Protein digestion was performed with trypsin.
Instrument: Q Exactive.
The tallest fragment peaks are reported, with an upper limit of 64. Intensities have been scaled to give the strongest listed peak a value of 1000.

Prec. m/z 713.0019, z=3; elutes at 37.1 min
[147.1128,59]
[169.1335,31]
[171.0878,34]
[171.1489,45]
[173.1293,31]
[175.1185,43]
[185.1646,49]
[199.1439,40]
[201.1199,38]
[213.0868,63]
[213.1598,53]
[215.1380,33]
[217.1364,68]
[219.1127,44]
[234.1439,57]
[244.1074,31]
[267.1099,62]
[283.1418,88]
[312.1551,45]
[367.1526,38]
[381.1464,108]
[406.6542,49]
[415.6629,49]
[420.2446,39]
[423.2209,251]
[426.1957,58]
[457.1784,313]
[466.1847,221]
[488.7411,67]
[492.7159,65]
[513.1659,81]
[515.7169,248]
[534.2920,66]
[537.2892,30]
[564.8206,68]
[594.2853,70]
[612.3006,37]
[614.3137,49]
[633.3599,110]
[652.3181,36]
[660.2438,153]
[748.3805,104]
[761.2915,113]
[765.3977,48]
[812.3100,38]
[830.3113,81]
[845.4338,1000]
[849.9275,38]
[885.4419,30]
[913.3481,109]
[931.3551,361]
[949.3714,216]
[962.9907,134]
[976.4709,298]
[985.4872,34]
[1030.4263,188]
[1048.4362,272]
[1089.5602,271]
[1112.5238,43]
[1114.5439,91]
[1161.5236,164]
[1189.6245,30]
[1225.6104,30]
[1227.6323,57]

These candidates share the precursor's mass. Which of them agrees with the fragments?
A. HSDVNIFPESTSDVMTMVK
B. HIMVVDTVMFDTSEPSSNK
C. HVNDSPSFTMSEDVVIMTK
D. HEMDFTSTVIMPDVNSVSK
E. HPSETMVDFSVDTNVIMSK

D.

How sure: 0.99
Annotated peaks:
- y1, 147.1128
- internal-VI-CO, 185.1646
- internal-PD, 213.0868
- internal-VI, 213.1598
- y2, 234.1439
- b2, 267.1099
- internal-PDV, 312.1551
- b6++, 381.1464
- b7-H2O++, 415.6629
- y4, 420.2446
- y8++, 423.2209
- internal-PDVN, 426.1957
- b8-H2O++, 466.1847
- y9++, 488.7411
- b9-H2O++, 515.7169
- y5, 534.2920
- internal-PDVNSV, 612.3006
- y6, 633.3599
- b5, 660.2438
- y7, 748.3805
- b6, 761.2915
- b7-H2O, 830.3113
- y8, 845.4338
- b8-H2O, 931.3551
- b8, 949.3714
- y9, 976.4709
- b9-H2O, 1030.4263
- b9, 1048.4362
- y10, 1089.5602
- b10, 1161.5236